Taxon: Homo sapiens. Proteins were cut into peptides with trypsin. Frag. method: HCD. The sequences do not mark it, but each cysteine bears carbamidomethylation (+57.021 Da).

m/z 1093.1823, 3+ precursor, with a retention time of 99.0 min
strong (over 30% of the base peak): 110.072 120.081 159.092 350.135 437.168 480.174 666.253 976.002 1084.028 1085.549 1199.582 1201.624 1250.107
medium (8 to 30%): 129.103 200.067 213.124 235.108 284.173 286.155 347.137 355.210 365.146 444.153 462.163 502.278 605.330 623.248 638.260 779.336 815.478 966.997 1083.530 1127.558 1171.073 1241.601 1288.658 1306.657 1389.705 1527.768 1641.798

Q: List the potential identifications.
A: [Carbamyl]-SSFDWLTGSSTDPLVDHTSPSSDSLLFAHK (0.99)

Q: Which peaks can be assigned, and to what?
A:
y2 284.173
y3 355.210
y4 502.278
y7 815.478
y11 1201.624
y12 1288.658
y13 1389.705
y15 1641.798
y18++ 976.002
y21++ 1127.558
y22++ 1171.073
y23++ 1199.582
y24++ 1250.107
y25++ 1306.657
b3 365.146
b4 480.174
b5 666.253
b6 779.336
y1-H2O 129.103
y18-H2O++ 966.997
y24-NH3++ 1241.601
b2-H2O 200.067
b3-H2O 347.137
b4-H2O 462.163
a5 638.260
internal SF 235.108
internal SFD 350.135
imm(H) 110.072
imm(F) 120.081
imm(W) 159.092